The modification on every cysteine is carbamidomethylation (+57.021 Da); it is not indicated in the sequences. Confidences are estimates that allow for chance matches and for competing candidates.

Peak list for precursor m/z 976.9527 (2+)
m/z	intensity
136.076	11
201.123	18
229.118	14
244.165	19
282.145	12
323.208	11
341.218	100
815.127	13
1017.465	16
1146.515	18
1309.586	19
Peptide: EVASGSLYEDWDM(+15.99)LPPK
Conf.: highly likely, 90%
Other candidates: none
Chemical formula: C87H129N19O30S
Monoisotopic mass: 1951.8873 Da
Bonds covered: 6 of 16
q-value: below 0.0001
Protein's organism: Chlamydomonas reinhardtii
Explained peaks:
136.076: imm Y
201.123: a2
229.118: b2
244.165: y2
282.145: b3-18
323.208: y3-18
341.218: y3
1017.465: y8
1146.515: y9
1309.586: y10

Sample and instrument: This one is from Chlamydomonas reinhardtii. Protease for the digest: trypsin. MS/MS acquired on Orbitrap Fusion.